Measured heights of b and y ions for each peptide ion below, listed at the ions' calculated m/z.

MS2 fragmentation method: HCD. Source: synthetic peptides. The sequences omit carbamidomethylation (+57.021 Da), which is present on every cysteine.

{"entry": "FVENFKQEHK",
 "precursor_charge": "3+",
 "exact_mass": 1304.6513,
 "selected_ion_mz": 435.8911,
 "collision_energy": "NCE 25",
 "peaks": [[147.113,50,"y1"],[247.144,120,"b2"],[284.172,60,"y2"],[408.722,20,"y6^2+"],[413.214,10,"y3"],[465.743,100,"y7^2+"],[490.230,10,"b4"],[530.265,999,"y8^2+"],[541.273,40,"y4"],[579.799,719,"y9^2+"],[669.368,40,"y5"],[816.436,30,"y6"],[930.479,20,"y7"]]}

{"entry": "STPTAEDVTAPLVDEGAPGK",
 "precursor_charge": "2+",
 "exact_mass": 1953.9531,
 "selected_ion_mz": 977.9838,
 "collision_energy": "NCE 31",
 "peaks": [[147.113,40,"y1"],[189.087,30,"b2"],[204.134,60,"y2"],[301.187,639,"y3"],[372.224,70,"y4"],[387.187,50,"b4"],[429.246,160,"y5"],[458.225,30,"b5"],[558.288,190,"y6"],[587.267,40,"b6"],[673.315,220,"y7"],[702.294,30,"b7"],[772.384,100,"y8"],[801.362,30,"b8"],[883.944,150,"y18^2+"],[885.468,30,"y9"],[902.410,10,"b9"],[982.520,999,"y10"],[1053.557,360,"y11"],[1154.605,619,"y12"],[1253.674,140,"y13"],[1368.701,200,"y14"],[1497.743,140,"y15"],[1568.780,100,"y16"],[1669.828,40,"y17"]]}

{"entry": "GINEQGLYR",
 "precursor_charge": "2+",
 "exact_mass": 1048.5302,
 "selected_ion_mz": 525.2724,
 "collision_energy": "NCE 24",
 "peaks": [[171.113,370,"b2"],[175.119,120,"y1"],[285.156,190,"b3"],[318.677,10,"y5^2+"],[338.182,230,"y2"],[383.198,20,"y6^2+"],[414.198,120,"b4"],[440.220,569,"y7^2+"],[451.266,70,"y3"],[496.762,30,"y8^2+"],[508.288,689,"y4"],[542.257,60,"b5"],[599.278,10,"b6"],[636.346,589,"y5"],[712.362,20,"b7"],[765.389,390,"y6"],[875.426,10,"b8"],[879.432,999,"y7"]]}

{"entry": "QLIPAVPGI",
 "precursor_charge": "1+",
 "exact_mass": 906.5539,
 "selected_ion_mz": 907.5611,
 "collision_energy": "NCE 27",
 "peaks": [[242.150,380,"b2"],[286.176,999,"y3"],[355.234,749,"b3"],[385.245,110,"y4"],[452.287,30,"b4"],[523.324,170,"b5"],[553.334,719,"y6"],[622.392,889,"b6"],[666.419,70,"y7"],[719.445,20,"b7"],[776.466,10,"b8"]]}

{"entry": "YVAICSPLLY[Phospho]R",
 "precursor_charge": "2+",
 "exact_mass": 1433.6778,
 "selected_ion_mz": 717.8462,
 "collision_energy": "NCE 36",
 "peaks": [[175.119,170,"y1"],[263.139,999,"b2"],[334.176,639,"b3"],[371.188,110,"y5^2+"],[418.149,120,"y2"],[447.260,20,"b4"],[494.720,30,"y7^2+"],[531.233,100,"y3"],[644.317,100,"y4"],[741.370,789,"y5"],[828.402,609,"y6"],[988.432,549,"y7"],[1101.516,330,"y8"],[1172.553,579,"y9"]]}

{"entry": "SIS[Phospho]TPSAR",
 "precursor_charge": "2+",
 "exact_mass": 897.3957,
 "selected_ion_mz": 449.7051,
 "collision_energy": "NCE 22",
 "peaks": [[175.119,50,"y1"],[201.123,480,"b2"],[215.624,20,"y4^2+"],[246.156,10,"y2"],[333.188,10,"y3"],[368.122,100,"b3"],[406.189,50,"y7^2+"],[430.241,559,"y4"],[531.289,210,"y5"],[698.287,999,"y6"]]}

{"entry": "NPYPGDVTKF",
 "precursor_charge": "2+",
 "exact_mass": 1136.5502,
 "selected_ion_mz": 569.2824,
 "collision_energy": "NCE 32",
 "peaks": [[166.086,70,"y1"],[212.103,130,"b2"],[294.181,110,"y2"],[375.166,330,"b3"],[382.203,210,"y7^2+"],[395.229,100,"y3"],[463.735,50,"y8^2+"],[494.297,60,"y4"],[512.261,40,"y9^2+"],[609.324,20,"y5"],[644.267,20,"b6"],[666.346,100,"y6"],[743.336,20,"b7"],[763.398,999,"y7"],[844.384,20,"b8"],[926.462,120,"y8"],[1023.515,10,"y9"]]}

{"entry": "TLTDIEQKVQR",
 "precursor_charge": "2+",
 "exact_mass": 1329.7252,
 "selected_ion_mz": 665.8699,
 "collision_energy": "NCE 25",
 "peaks": [[175.119,110,"y1"],[215.139,350,"b2"],[303.178,110,"y2"],[316.187,70,"b3"],[402.246,140,"y3"],[431.214,190,"b4"],[450.767,120,"y7^2+"],[508.280,130,"y8^2+"],[530.341,100,"y4"],[544.298,60,"b5"],[558.804,999,"y9^2+"],[615.346,130,"y10^2+"],[658.399,190,"y5"],[673.340,40,"b6"],[787.442,300,"y6"],[801.399,20,"b7"],[900.526,120,"y7"],[929.494,20,"b8"],[1015.553,130,"y8"],[1028.562,40,"b9"],[1116.601,280,"y9"],[1156.621,30,"b10"]]}

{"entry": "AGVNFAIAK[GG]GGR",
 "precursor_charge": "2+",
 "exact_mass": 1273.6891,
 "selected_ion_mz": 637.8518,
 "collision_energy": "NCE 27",
 "peaks": [[129.066,20,"b2"],[175.119,40,"y1"],[228.134,90,"b3"],[232.140,30,"y2"],[289.162,250,"y3"],[342.177,140,"b4"],[393.733,10,"y7^2+"],[467.267,40,"y8^2+"],[489.246,150,"b5"],[524.288,170,"y9^2+"],[531.300,250,"y4"],[560.283,110,"b6"],[573.823,40,"y10^2+"],[602.337,779,"y5"],[673.367,70,"b7"],[715.421,719,"y6"],[744.404,30,"b8"],[786.458,999,"y7"],[933.526,430,"y8"],[986.542,50,"b9"],[1047.569,310,"y9"]]}

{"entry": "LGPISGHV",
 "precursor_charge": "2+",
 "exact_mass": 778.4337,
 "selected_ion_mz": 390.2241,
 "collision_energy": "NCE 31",
 "peaks": [[118.086,150,"y1"],[171.113,190,"b2"],[255.145,529,"y2"],[268.166,100,"b3"],[305.171,919,"y6^2+"],[312.167,300,"y3"],[333.682,100,"y7^2+"],[399.199,999,"y4"],[512.283,519,"y5"],[609.336,230,"y6"],[666.357,609,"y7"]]}